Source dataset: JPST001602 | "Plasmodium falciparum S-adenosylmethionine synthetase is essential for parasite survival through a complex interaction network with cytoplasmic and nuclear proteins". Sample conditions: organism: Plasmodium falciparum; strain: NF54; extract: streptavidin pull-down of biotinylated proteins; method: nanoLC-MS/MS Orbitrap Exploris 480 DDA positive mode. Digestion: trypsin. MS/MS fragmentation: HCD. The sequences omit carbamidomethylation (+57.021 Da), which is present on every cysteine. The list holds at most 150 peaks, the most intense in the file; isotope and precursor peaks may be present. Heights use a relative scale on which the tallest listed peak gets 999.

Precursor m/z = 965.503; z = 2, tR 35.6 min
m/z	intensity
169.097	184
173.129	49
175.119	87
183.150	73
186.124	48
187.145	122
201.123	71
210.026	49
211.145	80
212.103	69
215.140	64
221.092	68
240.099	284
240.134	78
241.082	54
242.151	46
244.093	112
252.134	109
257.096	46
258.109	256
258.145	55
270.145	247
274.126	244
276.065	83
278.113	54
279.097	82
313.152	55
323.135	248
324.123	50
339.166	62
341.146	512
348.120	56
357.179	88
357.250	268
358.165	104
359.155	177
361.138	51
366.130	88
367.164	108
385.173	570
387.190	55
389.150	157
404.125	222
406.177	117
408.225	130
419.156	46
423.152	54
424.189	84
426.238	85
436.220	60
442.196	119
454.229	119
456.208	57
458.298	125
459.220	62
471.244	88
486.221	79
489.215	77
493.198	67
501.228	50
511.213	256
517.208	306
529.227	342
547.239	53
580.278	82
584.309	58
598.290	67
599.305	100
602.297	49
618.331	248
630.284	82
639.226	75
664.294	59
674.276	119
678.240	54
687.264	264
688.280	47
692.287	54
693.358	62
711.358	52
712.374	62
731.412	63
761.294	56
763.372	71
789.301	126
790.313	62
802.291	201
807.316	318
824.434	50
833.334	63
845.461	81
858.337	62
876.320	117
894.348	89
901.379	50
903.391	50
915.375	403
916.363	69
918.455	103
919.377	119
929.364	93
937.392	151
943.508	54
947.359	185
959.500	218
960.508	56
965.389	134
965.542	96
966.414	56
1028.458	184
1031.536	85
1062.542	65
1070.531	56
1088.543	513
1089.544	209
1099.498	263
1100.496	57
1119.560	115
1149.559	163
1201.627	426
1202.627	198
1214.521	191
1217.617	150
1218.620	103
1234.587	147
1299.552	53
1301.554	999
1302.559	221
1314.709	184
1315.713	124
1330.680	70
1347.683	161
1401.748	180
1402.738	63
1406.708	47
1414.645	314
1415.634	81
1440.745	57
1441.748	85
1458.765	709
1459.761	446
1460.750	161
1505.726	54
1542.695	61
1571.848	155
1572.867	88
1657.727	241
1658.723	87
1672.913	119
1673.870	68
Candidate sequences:
#1 EQTIGSLIENNICTPIK (confident)
Backbone bonds with an ion: 13 of 16
Matched peaks: 357.250 = y3 | 458.298 = y4 | 618.331 = y5 | 731.412 = y6 | 845.461 = y7 | 959.500 = y8 | 1088.543 = y9 | 1201.627 = y10 | 1314.709 = y11 | 1401.748 = y12 | 1458.765 = y13 | 1571.848 = y14 | 1672.913 = y15 | 258.109 = b2 | 359.155 = b3 | 471.244 = y8-18^2 | 1070.531 = y9-18 | 1440.745 = y13-18 | 1441.748 = y13-17 | 240.099 = b2-18 | 241.082 = b2-17 | 341.146 = b3-18 | 454.229 = b4-18 | 598.290 = b6-18 | 240.134 = int(IGS-18) | 258.145 = int(IGS) | 339.166 = int(IEN-18) | 357.179 = int(IEN) | 489.215 = int(NICT) | 960.508 = y8 iso1 | 1089.544 = y9 iso1 | 1202.627 = y10 iso1 | 1315.713 = y11 iso1 | 1459.761 = y13 iso1